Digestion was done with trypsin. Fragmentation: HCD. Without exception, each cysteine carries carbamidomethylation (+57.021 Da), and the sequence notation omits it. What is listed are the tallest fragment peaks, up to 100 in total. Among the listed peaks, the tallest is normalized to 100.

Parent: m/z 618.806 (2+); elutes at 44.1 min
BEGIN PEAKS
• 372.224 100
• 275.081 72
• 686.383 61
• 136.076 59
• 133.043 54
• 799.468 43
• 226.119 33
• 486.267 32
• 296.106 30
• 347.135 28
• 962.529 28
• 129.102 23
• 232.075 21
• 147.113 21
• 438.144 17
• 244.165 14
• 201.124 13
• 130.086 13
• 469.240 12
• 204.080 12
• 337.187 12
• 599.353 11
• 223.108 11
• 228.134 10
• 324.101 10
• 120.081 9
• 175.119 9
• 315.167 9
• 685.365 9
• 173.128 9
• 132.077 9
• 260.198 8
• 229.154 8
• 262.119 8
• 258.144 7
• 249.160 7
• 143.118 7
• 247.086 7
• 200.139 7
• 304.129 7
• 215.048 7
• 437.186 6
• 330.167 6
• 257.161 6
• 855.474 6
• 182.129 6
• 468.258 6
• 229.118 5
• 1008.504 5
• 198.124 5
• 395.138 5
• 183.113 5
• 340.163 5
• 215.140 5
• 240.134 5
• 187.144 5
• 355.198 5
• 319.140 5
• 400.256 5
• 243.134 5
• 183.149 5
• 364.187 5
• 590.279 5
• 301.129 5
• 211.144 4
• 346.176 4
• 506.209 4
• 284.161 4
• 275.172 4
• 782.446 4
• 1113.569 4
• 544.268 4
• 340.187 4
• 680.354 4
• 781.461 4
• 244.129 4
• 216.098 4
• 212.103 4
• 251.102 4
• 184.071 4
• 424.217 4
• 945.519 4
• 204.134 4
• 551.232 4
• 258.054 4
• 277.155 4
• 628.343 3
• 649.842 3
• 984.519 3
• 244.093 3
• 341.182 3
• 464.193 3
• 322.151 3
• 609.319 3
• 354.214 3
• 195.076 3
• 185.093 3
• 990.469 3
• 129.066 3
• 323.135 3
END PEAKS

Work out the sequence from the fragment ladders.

With a charge of 2+, the precursor at m/z 618.806 amounts to 1235.597 Da as a neutral molecule.

y ladder as read from the C-terminus, with water plus a proton (19.018) as the base:
y1 147.113: +128.095 = K
y2 275.172: +128.059 = Q
y3 372.224: +97.052 = P
y4 486.267: +114.043 = N
y5 599.353: +113.086 = L/I
y6 686.383: +87.030 = S
y7 799.468: +113.085 = L/I
y8 962.529: +163.061 = Y
Delta mass, final y ion to intact peptide (MH+): 274.08 = a gap (could be C(+57.02) + N, in either order)

Reading from the N-terminal end, the b series starts at a proton (1.007):
b2 275.081: +274.074 = a gap (could be C(+57.02) + N, in either order)
b3 438.144: +163.063 = Y
b4 551.232: +113.088 = L/I

Partial sequence: {274.074}YLSLNPQK. Mass does not tell L from I, so L stands for either.

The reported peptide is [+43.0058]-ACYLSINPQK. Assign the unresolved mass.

274.074: [+43.0058]-AC[+57.0215], 274.074 by calculation
Calculated mass 1235.597 Da; observed 1235.597 Da.

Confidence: 0.99
Fragment assignments: {"147.113": "y_1 +K", "275.172": "y_2 +Q", "372.224": "y_3 +P", "486.267": "y_4 +N", "599.353": "y_5 +I", "686.383": "y_6 +S", "799.468": "y_7 +L", "962.529": "y_8 +Y", "275.081": "b_2 +[+43.0058]-AC", "438.144": "b_3 +Y", "551.232": "b_4 +L", "129.102": "y_1-H2O", "130.086": "y_1-NH3", "257.161": "y_2-H2O", "258.144": "y_2-NH3", "354.214": "y_3-H2O", "355.198": "y_3-NH3", "468.258": "y_4-H2O", "469.240": "y_4-NH3", "781.461": "y_7-H2O", "782.446": "y_7-NH3", "247.086": "a_2", "173.128": "int. LS-CO", "183.113": "int. LS-H2O", "198.124": "int. PQ-CO", "200.139": "int. IN-CO", "201.124": "int. LS", "212.103": "int. NP", "226.119": "int. PQ", "228.134": "int. IN", "249.160": "int. YL-CO", "277.155": "int. YL", "296.106": "int. CY-CO", "315.167": "int. SIN", "324.101": "int. CY", "340.163": "int. NPQ", "346.176": "int. YLS-H2O", "364.187": "int. YLS", "437.186": "int. CYL", "133.043": "Imm-C(cam)", "136.076": "Imm-Y"}